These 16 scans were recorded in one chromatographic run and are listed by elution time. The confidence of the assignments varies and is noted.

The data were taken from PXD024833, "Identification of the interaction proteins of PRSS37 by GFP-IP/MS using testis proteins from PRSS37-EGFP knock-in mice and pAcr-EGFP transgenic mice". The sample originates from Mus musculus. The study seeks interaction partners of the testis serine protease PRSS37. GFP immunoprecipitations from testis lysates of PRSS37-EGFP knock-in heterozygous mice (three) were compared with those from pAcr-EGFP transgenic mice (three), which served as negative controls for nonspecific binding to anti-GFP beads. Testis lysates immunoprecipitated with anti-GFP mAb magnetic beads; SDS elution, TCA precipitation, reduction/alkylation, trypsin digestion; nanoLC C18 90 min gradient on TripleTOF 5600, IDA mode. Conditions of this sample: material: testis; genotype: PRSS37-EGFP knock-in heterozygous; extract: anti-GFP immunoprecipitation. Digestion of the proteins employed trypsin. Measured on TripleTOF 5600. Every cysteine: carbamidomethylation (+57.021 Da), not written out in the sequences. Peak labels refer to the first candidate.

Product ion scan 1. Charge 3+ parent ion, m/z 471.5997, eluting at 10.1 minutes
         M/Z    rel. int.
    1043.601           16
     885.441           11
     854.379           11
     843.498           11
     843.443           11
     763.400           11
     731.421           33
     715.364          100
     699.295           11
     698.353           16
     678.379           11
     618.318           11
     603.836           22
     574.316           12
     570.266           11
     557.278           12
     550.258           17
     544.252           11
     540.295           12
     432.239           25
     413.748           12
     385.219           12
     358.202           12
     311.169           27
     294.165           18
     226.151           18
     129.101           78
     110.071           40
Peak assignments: none made
Best hit: unknown

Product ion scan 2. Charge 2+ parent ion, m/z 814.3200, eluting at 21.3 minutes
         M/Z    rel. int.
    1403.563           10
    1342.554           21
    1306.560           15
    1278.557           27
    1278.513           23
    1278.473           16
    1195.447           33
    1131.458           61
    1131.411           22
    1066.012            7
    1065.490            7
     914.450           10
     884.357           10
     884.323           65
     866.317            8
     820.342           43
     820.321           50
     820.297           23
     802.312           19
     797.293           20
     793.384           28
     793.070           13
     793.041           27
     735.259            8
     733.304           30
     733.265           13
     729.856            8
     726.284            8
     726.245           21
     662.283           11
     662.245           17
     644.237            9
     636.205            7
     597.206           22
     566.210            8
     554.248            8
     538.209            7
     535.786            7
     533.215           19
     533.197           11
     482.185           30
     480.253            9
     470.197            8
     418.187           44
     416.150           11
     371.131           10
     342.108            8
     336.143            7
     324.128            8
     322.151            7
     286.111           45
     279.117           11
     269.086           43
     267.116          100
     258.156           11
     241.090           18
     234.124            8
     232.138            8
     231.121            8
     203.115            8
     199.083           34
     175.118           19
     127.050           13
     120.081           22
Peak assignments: none made
Best hit: not identified

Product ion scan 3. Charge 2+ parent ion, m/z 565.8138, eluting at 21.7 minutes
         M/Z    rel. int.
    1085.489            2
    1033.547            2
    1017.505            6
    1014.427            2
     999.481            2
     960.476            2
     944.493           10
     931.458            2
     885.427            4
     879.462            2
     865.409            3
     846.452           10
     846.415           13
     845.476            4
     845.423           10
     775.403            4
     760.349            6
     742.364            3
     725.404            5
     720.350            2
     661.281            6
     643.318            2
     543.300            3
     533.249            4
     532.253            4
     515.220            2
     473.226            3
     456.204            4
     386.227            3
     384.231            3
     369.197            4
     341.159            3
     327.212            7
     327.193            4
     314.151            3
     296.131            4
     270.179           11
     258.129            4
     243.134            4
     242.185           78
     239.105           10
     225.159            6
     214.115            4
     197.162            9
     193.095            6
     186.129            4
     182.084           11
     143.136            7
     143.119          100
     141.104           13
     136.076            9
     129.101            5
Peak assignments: none made
Best hit: none found

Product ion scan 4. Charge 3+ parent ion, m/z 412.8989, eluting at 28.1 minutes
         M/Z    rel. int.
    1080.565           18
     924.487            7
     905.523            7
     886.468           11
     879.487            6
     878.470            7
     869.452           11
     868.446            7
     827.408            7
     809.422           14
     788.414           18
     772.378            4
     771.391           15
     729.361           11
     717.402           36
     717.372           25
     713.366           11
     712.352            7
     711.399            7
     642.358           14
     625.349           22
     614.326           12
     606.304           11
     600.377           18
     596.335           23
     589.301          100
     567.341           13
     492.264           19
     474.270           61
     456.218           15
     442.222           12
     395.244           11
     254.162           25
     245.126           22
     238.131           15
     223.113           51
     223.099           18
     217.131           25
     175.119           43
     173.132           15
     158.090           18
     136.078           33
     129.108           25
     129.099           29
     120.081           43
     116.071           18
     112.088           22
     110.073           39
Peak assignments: 175.119 = y1 +R, 886.468 = y9, 492.264 = y10(2+) +P, 1080.565 = y11 +P, 254.162 = b2 +RP, 878.470 = b9, 158.090 = y1-NH3, 245.126 = y2-NH3, 868.446 = y9-H2O, 869.452 = y9-NH3
Best hit: RPPEAAAKGPSR - low

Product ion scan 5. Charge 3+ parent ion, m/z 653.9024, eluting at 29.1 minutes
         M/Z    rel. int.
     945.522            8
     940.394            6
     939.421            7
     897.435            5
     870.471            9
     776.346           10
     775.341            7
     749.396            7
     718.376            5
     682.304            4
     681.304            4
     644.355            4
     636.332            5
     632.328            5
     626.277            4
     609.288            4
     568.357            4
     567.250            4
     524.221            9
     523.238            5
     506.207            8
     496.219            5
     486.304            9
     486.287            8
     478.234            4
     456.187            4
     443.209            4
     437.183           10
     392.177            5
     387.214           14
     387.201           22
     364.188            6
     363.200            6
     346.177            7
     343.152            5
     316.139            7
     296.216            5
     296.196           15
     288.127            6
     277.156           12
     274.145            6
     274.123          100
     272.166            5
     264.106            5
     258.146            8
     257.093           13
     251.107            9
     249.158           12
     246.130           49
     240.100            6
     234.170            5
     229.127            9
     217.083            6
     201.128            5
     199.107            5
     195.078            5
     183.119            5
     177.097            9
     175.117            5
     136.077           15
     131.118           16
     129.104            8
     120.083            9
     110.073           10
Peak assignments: none made
Best hit: unidentified

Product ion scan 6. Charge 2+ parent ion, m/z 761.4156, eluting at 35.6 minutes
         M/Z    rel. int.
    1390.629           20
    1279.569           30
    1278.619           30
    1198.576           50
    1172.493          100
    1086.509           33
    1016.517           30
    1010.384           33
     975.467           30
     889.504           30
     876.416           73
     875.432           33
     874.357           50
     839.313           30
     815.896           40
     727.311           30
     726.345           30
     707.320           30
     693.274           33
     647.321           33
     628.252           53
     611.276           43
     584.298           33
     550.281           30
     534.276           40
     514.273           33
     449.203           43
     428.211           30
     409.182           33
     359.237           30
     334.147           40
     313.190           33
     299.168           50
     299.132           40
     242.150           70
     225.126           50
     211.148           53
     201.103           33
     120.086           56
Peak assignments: none made
Best hit: unassigned

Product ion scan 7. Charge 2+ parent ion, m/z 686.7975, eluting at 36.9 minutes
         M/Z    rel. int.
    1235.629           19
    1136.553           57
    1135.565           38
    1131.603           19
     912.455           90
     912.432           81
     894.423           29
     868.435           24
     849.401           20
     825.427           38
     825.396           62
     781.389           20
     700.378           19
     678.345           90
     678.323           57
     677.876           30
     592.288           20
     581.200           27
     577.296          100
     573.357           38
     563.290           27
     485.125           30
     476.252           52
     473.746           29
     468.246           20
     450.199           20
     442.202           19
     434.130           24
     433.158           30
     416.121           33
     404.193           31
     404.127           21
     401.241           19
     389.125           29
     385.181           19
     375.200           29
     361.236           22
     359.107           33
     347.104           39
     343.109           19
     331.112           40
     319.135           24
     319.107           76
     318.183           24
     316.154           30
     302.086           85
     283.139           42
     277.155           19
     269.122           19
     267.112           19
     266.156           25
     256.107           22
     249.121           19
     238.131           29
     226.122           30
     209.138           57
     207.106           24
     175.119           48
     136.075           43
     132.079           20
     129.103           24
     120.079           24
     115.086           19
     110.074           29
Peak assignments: none made
Best hit: no peptide assigned

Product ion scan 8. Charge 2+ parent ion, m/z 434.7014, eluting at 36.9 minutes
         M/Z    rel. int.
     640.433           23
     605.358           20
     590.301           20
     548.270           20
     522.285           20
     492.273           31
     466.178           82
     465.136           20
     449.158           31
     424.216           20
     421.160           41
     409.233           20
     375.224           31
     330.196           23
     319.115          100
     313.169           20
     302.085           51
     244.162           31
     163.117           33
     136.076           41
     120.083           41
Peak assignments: none made
Best hit: no reliable match

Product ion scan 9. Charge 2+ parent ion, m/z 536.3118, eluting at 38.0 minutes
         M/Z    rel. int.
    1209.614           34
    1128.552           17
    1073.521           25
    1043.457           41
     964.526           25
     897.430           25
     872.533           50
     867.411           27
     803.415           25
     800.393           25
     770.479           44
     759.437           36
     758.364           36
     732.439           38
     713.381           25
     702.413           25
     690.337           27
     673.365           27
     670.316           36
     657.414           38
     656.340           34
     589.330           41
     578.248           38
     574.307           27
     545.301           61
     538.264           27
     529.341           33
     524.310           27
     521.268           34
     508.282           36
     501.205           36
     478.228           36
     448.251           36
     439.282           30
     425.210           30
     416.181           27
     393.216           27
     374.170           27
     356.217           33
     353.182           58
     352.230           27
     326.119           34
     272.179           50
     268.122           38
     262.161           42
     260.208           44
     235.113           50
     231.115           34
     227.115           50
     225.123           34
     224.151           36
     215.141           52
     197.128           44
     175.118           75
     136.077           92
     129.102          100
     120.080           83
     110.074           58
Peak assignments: none made
Best hit: no peptide assigned

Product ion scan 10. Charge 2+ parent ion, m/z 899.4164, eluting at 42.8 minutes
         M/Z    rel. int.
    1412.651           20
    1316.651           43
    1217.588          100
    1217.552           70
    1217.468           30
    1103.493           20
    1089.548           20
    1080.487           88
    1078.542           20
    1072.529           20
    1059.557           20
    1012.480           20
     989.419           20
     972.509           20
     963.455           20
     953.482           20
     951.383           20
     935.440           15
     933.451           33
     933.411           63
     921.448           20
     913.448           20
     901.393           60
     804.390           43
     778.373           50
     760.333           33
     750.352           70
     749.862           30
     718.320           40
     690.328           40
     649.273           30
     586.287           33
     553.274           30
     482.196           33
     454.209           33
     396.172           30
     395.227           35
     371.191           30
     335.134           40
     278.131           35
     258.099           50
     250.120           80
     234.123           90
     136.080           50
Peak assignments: none made
Best hit: unknown

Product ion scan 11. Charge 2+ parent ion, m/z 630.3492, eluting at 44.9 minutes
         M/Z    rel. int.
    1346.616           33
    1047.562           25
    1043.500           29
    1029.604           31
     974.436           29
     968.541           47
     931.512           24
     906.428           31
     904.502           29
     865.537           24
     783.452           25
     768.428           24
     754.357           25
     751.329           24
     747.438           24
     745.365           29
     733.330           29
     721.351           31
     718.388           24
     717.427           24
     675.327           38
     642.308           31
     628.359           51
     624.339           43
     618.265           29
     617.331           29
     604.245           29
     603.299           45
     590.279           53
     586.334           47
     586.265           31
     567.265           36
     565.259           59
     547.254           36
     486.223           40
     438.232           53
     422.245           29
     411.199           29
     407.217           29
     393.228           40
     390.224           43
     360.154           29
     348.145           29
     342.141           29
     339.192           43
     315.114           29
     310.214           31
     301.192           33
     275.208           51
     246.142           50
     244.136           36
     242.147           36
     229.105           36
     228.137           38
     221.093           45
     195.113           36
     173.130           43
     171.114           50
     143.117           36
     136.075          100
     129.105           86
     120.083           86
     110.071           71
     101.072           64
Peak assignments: none made
Best hit: unknown

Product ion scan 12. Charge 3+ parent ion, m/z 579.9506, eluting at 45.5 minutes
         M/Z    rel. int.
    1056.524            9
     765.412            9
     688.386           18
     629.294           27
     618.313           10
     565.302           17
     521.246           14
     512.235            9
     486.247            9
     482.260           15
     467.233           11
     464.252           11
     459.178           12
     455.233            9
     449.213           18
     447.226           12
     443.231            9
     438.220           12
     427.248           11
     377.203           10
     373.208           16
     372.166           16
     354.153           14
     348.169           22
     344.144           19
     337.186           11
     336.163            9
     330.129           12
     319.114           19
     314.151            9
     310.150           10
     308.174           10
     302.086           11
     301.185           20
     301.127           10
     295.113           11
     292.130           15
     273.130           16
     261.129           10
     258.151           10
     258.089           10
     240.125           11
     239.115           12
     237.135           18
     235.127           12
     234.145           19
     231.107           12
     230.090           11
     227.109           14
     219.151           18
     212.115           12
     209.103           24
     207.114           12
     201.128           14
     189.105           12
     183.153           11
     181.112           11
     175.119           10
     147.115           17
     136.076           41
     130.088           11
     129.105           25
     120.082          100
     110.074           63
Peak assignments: 147.115 = y1 +K, 234.145 = y2 +S, 482.260 = y4 +FT, 629.294 = y5 +M(+15.99), 455.233 = b4, 618.313 = b5 +Y, 130.088 = y1-NH3, 464.252 = y4-H2O, 765.412 = y7-CH4SO, 219.151 = a2, 292.130 = internal YGA, 372.166 = internal AHY, 110.074 = imm. H, 120.082 = imm. F, 136.076 = imm. Y
Best hit: FVAHYYGASLM(+15.99)FTSK - moderate

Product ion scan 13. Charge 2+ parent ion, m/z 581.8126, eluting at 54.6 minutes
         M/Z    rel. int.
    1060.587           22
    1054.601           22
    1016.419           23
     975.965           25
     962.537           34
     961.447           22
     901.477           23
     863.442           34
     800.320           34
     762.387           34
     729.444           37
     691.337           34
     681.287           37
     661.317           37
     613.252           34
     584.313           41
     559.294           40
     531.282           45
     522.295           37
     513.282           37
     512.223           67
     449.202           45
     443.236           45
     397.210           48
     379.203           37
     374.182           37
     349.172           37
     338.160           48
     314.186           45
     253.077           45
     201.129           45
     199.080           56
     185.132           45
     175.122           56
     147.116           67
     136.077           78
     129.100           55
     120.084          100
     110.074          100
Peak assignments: none made
Best hit: unidentified

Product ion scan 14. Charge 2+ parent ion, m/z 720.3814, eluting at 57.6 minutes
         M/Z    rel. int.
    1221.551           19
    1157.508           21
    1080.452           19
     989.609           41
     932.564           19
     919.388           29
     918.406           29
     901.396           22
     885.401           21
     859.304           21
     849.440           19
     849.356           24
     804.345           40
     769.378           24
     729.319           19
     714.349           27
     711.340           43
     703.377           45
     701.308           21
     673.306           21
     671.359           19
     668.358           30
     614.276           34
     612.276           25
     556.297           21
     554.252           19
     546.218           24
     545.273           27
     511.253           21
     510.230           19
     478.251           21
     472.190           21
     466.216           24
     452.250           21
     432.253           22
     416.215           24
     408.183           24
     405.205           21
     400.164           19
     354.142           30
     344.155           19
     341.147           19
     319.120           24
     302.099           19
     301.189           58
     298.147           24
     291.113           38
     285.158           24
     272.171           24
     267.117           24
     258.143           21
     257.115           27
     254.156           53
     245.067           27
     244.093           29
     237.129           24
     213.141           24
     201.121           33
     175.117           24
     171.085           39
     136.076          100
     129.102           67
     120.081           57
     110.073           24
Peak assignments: none made
Best hit: unknown

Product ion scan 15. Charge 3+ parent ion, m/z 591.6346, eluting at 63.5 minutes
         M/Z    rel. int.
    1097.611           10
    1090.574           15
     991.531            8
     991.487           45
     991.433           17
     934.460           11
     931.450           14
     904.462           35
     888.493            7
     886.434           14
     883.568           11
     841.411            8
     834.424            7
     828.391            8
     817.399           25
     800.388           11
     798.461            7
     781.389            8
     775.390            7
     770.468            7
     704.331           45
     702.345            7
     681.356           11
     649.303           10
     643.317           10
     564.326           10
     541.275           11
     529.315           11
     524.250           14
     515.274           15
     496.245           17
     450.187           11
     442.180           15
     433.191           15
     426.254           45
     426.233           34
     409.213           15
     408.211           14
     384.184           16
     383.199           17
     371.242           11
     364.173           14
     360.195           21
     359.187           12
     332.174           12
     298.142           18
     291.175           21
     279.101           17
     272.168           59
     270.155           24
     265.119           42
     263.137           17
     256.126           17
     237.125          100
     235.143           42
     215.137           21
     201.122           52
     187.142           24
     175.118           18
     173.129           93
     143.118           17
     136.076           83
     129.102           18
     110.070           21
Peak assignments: none made
Best hit: none found

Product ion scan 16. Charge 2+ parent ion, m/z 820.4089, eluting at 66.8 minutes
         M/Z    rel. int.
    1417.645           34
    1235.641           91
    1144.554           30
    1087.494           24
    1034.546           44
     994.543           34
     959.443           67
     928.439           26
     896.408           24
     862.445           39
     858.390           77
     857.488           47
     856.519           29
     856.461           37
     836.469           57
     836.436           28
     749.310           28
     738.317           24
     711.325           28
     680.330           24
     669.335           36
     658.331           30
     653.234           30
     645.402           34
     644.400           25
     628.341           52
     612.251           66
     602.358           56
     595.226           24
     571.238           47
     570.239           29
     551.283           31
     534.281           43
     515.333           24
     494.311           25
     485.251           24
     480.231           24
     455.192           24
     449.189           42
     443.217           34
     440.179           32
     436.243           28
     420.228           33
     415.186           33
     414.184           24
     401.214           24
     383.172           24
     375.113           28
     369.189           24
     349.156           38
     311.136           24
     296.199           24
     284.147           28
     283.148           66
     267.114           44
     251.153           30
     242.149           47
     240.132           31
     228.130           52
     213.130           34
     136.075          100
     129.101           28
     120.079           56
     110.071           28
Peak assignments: 401.214 = y3 +EPR, 628.341 = y6 +GLG, 311.136 = b2 +YF, 440.179 = b3 +E, 612.251 = b5 +TA, 711.325 = b6 +V, 858.390 = b7 +F, 283.148 = a2, 120.079 = imm. F, 136.075 = imm. Y
Best hit: YFETAVFGPGLGEPR - very low